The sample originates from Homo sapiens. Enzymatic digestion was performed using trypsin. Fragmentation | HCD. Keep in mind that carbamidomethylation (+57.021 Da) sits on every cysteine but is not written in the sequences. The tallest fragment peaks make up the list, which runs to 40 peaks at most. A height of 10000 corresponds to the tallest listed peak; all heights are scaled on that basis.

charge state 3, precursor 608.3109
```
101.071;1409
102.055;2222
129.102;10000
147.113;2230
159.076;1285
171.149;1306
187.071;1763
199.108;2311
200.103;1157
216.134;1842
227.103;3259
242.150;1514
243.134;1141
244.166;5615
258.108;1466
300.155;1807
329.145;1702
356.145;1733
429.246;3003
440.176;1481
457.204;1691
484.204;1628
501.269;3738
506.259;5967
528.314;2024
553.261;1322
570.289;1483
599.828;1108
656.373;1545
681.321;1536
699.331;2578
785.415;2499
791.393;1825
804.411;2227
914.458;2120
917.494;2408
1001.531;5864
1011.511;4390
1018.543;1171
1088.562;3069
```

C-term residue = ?
K = lysine.

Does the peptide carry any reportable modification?
Yep: deamidation on Q10.

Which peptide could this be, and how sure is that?
1. QEAQLELPEQ(+0.98)QVGQPK - high

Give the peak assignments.
129.10 = y(1)-18; 506.26 = y(9)^2; 244.17 = y(2); 1011.51 = y(9); 227.10 = internal PE; 429.25 = y(4); 699.33 = b(6); 785.42 = y(7); 199.11 = internal PE-28; 147.11 = y(1); 102.06 = imm. E; 914.46 = y(8); 528.31 = y(5); 356.15 = internal PEQ(+0.98); 329.15 = b(3); 457.20 = b(4); 484.20 = internal PEQ(+0.98)Q; 656.37 = y(6); 681.32 = b(6)-18; 242.15 = internal QL; 570.29 = b(5); 440.18 = b(4)-17; 258.11 = b(2); 101.07 = a(1); 553.26 = b(5)-17; 200.10 = internal AQ; 243.13 = internal LE